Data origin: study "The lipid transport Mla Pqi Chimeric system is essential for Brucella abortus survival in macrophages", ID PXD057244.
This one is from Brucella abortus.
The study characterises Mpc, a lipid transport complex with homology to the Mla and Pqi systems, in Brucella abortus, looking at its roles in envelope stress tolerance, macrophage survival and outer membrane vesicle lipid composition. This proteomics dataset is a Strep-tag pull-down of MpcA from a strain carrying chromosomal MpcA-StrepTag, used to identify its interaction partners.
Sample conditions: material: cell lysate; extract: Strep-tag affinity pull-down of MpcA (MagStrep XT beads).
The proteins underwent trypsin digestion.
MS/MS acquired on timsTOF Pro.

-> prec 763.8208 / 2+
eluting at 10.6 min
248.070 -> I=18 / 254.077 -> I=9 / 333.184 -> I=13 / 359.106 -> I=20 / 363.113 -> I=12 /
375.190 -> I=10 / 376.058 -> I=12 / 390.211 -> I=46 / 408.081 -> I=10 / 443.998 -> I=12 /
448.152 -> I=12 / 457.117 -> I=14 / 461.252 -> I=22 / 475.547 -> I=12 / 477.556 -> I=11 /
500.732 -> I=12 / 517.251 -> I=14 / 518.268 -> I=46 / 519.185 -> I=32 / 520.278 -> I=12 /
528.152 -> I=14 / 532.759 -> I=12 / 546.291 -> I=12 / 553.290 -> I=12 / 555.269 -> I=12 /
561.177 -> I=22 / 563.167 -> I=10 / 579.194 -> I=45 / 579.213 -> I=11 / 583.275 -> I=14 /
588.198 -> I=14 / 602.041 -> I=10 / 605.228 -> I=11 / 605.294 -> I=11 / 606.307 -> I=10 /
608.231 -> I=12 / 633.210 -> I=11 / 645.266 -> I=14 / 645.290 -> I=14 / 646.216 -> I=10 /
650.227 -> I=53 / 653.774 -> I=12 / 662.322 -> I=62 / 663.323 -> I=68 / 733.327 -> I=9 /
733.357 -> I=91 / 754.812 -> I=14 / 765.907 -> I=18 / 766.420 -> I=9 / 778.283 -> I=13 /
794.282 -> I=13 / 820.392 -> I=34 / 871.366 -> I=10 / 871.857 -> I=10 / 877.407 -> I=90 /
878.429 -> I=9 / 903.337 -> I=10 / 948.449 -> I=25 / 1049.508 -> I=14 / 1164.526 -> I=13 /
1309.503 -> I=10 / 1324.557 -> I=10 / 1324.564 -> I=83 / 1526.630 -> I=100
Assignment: AMC[+57.0215]DTAGSAGSGAGGTR (99%)
Elemental formula: C56H95N21O25S2
Matched intensity: 55%
Cleavages seen: 13 of 16
From protein: 5-aminolevulinate synthase (hemA, Q57F39)
Residues: 67-83
Species: Brucella abortus
Order not fixed by the main ion series: A1-M2, G15-R17
Marked peaks: 1526.630 (prec) | 733.357 (y9) | 877.407 (y11) | 662.322 (y8) | 650.227 (b6) | 390.211 (y4) | 518.268 (y6) | 579.194 (b5) | 820.392 (y10) | 948.449 (y12) | 461.252 (y5) | 561.177 (b5-18) | 645.290 (y8-17) | 754.812 (prec-18(2+)) | 1049.508 (y13) | 333.184 (y3) | 794.282 (b8) | 1164.526 (y14) | 653.774 (y15-18(2+)) | 363.113 (b3) | 448.152 (int C[+57.0215]DTA) | 605.294 (y7) | 1324.557 (y15)